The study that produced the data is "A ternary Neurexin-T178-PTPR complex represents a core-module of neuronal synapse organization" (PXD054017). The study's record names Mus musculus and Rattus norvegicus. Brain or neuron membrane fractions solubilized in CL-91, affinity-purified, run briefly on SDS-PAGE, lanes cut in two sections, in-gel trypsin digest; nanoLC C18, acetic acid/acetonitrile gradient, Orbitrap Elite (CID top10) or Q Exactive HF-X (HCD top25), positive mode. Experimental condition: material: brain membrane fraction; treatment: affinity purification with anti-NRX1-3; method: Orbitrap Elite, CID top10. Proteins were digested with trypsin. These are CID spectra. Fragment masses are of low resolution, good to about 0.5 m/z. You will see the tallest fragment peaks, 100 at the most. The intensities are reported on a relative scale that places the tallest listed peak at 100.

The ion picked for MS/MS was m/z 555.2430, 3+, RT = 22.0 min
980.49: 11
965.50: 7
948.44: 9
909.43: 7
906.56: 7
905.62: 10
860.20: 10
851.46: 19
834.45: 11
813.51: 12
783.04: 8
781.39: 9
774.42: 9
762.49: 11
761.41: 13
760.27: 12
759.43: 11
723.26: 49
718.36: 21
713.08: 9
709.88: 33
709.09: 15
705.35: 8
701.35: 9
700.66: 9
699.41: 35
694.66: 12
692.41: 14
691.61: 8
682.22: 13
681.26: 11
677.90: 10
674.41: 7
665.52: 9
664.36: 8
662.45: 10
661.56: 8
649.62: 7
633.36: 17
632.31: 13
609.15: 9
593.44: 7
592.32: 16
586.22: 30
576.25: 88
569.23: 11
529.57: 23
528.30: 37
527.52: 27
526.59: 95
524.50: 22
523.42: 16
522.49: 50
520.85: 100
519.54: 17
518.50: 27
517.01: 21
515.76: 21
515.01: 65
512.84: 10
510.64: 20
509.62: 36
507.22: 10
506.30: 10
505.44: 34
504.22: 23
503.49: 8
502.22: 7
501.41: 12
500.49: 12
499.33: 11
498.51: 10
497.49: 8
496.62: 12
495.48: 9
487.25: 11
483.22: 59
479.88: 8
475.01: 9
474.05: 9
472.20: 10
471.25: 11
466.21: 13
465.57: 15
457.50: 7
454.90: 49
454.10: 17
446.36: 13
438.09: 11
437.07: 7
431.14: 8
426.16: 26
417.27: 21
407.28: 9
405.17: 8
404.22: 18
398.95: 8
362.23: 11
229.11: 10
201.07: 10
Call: VENENLNQM(+15.99)GDQEK
Estimated confidence: 0.99
Mods: oxidation on M9
Formula: C65H106N20O29S
Calculated mass: 1662.7155 Da
Precursor mass error: -5.0 ppm
Matched intensity: 24%
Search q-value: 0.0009
Ions assigned: 404.22 = y3; 576.25 = y5; 723.26 = y6; 851.46 = y7; 426.16 = y7^2; 965.50 = y8; 483.22 = y8^2; 661.56 = y11^2; 718.36 = y12^2; 783.04 = y13^2; 229.11 = b2; 586.22 = b5; 699.41 = b6; 813.51 = b7; 407.28 = b7^2; 471.25 = b8^2; 759.43 = b13^2; 681.26 = b6-H2O; 201.07 = a2